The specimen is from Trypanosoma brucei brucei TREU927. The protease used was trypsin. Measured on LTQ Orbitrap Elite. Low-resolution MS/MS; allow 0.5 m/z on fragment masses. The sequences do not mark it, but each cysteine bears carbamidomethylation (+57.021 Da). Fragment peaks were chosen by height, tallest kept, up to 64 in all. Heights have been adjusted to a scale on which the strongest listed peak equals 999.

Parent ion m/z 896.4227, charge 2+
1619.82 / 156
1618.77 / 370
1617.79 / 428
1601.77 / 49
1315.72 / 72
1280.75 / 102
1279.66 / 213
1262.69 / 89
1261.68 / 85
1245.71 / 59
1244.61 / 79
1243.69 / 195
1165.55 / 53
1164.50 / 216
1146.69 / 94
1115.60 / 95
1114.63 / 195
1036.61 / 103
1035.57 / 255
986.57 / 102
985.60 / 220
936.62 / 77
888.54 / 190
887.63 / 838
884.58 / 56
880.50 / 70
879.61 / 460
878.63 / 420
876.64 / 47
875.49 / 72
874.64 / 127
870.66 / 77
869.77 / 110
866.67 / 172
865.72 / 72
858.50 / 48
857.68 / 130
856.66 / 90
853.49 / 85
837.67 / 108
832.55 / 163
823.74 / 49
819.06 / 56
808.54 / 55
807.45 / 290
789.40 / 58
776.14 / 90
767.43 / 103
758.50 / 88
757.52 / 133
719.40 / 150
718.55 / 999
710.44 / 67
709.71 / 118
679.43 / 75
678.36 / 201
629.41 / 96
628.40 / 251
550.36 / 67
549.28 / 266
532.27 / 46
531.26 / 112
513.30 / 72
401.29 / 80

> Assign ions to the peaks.
y5	549.28
y6 +E	678.36
y7 +E	807.45
y8 +E	936.62
y9 +V	1035.57
y10 +E	1164.50
y11 +D	1279.66
y12²⁺ +R	718.55
y13²⁺ +D	776.14
y14²⁺ +L	832.55
b4	513.30
b5 +D	628.40
b6 +E	757.52
b7 +V	856.66
b8 +E	985.60
b9 +E	1114.63
b10 +E	1243.69
b14	1617.79
y5-H2O	531.26
y7-H2O	789.40
y11-H2O	1261.68
y11-NH3	1262.69
prec-H2O²⁺	887.63
y5 iso1	550.36
b5 iso1	629.41
y6 iso1	679.43
y7 iso1	808.54
b8 iso1	986.57
y9 iso1	1036.61
b9 iso1	1115.60
y10 iso1	1165.55
b10 iso1	1244.61
y11 iso1	1280.75
b14 iso1	1618.77

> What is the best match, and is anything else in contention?
KLDRDEVEEEATSDR - 0.99